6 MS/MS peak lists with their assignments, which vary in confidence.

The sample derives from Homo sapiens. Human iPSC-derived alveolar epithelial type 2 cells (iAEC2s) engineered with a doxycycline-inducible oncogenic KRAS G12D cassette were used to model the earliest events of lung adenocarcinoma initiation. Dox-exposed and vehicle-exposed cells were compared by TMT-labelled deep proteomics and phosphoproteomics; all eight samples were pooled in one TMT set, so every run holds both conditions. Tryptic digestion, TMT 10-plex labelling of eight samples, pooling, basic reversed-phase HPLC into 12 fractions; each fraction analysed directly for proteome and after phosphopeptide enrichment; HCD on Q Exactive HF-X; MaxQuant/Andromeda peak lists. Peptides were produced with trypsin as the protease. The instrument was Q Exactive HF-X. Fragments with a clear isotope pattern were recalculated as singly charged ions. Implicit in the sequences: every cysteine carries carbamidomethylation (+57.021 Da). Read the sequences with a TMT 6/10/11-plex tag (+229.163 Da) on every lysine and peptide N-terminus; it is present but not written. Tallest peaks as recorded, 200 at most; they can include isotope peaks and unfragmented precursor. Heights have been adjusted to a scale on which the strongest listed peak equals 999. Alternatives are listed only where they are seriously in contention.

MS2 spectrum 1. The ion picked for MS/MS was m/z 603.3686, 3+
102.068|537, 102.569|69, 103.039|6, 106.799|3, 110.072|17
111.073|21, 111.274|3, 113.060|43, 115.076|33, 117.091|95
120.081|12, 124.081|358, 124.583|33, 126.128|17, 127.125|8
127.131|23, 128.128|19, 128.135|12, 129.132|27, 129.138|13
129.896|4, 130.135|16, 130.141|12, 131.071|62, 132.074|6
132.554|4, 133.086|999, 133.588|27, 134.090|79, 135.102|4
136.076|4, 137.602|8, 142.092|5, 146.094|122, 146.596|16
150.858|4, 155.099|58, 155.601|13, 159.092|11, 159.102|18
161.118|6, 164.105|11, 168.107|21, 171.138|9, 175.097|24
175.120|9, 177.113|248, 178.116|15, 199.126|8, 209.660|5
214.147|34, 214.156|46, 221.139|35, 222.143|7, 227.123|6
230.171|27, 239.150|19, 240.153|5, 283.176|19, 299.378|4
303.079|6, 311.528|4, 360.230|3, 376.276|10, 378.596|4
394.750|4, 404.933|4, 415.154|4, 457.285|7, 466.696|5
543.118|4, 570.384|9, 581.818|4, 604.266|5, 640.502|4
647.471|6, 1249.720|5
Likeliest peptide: no reliable match

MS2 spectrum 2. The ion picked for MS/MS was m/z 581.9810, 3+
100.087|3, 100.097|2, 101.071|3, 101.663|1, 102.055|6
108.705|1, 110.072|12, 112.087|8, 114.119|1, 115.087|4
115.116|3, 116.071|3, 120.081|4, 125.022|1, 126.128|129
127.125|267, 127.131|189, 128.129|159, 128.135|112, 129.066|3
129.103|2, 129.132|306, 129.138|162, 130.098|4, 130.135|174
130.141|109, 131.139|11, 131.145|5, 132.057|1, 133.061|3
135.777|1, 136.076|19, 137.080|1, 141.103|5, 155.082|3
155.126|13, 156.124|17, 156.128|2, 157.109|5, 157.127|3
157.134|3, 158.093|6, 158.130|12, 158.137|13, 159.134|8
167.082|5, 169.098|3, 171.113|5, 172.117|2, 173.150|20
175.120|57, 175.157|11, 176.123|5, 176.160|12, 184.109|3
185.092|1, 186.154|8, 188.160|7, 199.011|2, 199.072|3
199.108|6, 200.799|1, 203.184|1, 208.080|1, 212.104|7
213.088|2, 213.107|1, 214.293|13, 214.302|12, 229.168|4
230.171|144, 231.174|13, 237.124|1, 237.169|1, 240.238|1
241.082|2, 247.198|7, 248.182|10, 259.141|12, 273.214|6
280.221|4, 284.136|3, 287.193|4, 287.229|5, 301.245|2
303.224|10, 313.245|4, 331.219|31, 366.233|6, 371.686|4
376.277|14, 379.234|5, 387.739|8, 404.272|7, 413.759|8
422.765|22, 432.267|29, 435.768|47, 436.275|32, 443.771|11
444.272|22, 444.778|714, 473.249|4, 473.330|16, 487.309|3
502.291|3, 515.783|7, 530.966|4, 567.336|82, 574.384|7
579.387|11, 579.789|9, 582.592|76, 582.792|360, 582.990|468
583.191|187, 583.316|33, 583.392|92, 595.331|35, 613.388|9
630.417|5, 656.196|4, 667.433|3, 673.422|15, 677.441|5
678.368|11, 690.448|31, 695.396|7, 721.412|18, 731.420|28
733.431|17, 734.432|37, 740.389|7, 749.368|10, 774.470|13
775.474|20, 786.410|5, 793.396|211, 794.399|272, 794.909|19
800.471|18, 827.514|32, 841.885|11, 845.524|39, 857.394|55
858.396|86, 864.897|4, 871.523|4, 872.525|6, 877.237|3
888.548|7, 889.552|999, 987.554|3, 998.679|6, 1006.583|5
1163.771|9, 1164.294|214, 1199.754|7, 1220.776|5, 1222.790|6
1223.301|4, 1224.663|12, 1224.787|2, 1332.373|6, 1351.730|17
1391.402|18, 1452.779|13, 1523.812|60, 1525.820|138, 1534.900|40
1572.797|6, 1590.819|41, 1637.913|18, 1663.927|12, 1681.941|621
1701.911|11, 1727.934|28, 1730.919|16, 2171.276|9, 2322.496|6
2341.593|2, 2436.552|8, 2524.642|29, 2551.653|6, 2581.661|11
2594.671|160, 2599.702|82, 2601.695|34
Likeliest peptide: no reliable match

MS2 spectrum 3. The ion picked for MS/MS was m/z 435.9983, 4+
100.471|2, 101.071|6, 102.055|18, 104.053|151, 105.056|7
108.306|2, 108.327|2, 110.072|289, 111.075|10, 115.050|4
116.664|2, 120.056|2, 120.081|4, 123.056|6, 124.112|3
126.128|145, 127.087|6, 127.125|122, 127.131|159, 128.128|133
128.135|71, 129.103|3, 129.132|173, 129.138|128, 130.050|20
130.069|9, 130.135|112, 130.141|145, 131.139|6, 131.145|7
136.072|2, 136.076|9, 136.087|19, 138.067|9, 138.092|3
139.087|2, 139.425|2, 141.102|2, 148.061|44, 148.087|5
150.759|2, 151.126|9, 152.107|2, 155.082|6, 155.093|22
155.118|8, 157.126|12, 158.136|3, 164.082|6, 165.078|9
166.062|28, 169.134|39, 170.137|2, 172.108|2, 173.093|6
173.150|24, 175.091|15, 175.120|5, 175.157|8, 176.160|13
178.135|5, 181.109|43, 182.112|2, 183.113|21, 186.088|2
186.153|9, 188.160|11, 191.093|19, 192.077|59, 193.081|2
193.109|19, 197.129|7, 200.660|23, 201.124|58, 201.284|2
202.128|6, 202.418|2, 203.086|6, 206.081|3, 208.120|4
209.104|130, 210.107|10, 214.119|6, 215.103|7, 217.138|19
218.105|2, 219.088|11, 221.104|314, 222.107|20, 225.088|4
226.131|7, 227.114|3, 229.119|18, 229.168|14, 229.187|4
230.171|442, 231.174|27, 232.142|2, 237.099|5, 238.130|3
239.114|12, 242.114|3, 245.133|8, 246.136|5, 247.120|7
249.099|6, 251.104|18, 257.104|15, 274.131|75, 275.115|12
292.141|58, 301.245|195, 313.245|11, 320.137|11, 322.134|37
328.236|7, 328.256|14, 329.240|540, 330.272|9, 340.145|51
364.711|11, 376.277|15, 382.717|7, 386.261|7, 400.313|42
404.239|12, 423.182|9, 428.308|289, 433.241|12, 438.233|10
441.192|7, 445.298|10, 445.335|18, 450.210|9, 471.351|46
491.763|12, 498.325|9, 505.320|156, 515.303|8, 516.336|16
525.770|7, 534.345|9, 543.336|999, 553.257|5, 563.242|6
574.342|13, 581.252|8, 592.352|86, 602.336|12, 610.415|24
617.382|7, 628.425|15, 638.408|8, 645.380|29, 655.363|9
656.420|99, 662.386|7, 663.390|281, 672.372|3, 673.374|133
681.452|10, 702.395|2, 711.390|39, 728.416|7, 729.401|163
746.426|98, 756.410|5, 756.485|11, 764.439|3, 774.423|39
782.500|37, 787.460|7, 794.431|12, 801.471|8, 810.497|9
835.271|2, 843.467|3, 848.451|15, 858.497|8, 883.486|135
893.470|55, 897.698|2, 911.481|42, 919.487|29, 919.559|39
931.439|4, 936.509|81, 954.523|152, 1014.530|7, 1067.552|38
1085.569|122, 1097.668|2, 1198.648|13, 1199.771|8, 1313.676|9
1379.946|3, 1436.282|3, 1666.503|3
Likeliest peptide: no reliable match

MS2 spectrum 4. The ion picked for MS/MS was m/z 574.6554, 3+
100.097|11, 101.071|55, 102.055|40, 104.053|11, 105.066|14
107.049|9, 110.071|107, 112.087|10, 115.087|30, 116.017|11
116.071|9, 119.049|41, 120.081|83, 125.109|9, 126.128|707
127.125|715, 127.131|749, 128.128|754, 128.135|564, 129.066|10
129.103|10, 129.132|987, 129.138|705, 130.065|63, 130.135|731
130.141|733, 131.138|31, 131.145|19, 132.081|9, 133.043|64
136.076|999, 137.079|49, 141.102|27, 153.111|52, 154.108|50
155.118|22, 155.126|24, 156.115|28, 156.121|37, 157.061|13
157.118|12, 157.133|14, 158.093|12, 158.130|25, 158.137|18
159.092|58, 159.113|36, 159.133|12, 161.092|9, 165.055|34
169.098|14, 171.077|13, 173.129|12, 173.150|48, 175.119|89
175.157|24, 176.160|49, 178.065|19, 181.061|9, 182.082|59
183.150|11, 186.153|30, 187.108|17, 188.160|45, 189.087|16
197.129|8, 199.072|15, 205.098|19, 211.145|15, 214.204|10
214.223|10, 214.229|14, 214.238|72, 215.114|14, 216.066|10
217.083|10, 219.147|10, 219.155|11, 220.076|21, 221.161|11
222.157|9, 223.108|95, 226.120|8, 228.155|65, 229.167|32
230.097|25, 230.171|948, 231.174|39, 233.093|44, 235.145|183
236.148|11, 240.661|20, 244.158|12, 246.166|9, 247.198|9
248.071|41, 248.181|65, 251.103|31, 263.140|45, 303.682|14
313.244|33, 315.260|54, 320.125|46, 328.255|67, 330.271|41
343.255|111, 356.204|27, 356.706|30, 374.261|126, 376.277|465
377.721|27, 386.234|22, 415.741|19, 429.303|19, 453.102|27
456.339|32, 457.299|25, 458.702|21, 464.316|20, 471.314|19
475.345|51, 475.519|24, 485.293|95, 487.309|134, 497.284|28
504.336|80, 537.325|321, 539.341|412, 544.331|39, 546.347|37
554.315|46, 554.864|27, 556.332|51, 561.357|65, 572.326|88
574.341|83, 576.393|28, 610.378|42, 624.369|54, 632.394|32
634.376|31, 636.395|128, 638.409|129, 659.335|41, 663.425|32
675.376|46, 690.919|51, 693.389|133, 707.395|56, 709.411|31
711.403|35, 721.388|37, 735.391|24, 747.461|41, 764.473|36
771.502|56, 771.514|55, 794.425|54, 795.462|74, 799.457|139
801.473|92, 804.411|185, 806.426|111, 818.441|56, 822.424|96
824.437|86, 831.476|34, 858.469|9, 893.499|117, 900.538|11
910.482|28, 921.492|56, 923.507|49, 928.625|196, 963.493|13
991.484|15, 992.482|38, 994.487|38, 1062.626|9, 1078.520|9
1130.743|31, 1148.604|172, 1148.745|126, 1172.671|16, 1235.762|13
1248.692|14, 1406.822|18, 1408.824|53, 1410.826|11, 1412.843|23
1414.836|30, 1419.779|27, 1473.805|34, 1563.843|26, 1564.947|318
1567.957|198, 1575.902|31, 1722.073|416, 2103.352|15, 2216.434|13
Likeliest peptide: unassigned

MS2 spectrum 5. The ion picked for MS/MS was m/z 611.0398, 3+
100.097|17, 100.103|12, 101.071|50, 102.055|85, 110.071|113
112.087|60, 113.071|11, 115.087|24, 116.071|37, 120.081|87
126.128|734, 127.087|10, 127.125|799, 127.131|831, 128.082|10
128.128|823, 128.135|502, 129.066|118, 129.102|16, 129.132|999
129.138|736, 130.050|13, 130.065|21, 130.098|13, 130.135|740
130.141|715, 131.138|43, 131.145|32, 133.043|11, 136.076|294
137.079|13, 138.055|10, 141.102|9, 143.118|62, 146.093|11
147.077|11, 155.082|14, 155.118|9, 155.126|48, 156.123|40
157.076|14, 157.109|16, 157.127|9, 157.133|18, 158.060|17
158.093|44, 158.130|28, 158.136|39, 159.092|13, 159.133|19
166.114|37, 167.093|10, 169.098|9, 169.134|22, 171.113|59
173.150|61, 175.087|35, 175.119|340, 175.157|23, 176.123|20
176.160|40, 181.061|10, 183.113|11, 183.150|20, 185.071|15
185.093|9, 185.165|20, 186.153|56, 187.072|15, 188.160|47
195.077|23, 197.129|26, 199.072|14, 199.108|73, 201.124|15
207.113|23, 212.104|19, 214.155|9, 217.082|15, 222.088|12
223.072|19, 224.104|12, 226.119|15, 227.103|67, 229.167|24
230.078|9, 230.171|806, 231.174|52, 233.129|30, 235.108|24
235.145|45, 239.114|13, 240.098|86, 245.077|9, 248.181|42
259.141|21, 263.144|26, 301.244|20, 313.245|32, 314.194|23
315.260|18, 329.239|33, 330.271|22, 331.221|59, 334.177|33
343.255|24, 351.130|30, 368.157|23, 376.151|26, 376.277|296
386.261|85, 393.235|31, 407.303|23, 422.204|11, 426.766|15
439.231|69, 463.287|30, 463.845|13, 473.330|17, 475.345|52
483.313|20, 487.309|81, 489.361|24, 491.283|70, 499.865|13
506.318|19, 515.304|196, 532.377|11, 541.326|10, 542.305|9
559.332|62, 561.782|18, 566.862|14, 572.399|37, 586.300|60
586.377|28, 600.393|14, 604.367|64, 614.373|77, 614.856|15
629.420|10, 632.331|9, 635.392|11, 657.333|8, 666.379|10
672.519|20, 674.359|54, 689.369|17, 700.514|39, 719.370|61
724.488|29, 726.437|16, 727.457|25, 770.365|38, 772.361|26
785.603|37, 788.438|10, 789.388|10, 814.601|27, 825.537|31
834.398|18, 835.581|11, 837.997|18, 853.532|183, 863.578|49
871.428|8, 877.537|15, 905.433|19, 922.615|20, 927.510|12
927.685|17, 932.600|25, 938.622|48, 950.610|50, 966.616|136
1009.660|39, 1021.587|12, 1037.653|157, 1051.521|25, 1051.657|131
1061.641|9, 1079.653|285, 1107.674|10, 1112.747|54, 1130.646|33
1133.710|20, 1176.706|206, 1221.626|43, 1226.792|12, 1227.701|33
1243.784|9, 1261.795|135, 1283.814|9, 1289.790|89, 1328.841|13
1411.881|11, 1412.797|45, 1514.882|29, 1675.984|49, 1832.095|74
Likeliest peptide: no reliable match

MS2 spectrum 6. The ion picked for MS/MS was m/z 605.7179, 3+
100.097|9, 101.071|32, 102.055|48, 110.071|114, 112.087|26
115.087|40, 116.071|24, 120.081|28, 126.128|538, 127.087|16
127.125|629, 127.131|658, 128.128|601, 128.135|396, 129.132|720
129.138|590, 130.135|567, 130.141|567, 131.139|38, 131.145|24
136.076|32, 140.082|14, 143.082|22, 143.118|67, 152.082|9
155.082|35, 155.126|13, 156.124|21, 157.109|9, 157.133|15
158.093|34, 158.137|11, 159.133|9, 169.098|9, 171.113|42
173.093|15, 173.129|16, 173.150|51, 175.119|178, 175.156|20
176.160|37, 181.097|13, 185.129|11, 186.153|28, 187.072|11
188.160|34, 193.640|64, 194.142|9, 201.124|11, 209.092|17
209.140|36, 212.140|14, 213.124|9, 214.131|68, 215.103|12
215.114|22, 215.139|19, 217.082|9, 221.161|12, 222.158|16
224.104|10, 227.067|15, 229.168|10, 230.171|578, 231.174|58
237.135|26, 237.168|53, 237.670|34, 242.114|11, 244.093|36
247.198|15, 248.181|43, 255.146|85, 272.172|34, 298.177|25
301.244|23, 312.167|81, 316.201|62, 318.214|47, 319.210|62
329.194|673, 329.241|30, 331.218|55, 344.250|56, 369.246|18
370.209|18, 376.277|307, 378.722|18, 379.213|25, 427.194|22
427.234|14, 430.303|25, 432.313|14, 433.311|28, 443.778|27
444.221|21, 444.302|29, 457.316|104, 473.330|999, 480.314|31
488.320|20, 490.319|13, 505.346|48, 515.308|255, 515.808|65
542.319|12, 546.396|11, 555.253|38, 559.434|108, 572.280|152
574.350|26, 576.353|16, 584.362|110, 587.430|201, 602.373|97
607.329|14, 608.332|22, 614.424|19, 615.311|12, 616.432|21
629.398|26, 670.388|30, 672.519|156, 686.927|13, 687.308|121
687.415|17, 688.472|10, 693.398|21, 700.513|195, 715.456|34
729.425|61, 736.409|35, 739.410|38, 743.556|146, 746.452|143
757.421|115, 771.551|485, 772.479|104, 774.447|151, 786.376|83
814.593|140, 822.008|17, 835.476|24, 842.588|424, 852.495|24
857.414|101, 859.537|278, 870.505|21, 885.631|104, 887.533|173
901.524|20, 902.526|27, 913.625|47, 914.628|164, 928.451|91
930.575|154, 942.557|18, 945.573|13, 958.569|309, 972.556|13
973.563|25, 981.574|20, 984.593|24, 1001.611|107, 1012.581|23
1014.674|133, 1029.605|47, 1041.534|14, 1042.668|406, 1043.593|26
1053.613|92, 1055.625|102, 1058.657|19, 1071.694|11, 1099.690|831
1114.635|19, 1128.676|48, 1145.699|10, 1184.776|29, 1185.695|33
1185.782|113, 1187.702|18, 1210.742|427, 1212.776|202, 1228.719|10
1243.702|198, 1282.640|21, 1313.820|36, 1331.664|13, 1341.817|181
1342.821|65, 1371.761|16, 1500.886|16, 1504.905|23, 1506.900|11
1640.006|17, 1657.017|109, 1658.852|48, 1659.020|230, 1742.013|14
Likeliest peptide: KLAAAEGLEPK selected as M+1
How sure: 90%
Identified fragments:
- 102.055: imm. E
- 115.087: int. AA-CO
- 126.128: reporter
- 127.125: reporter
- 127.131: reporter
- 128.128: reporter
- 128.135: reporter
- 129.132: reporter
- 129.138: reporter
- 130.135: reporter
- 130.141: reporter
- 131.139: reporter
- 131.145: reporter
- 143.082: int. AA
- 143.118: int. GL-CO
- 157.133: int. LA-CO
- 171.113: int. GL
- 185.129: int. LA
- 187.072: int. EG
- 230.171: cleaved tag
- 231.174: cleaved tag isotope
- 237.168: y2^2+
- 237.670: y2^2+ isotope
- 376.277: y1
- 457.316: b5^2+
- 473.330: y2
- 559.434: a1
- 584.362: y3-H2O
- 587.430: b1
- 602.373: y3
- 672.519: a2
- 700.513: b2
- 715.456: y4
- 743.556: a3
- 771.551: b3
- 772.479: y5
- 814.593: a4
- 842.588: b4
- 885.631: a5
- 901.524: y6
- 902.526: y6 isotope
- 913.625: b5
- 914.628: b5 isotope
- 972.556: y7
- 973.563: y7 isotope
- 1014.674: a6
- 1042.668: b6
- 1043.593: y8
- 1071.694: a7
- 1099.690: b7
- 1114.635: y9
- 1184.776: a8
- 1185.782: a8 isotope
- 1212.776: b8
- 1313.820: a9
- 1341.817: b9
- 1342.821: b9 isotope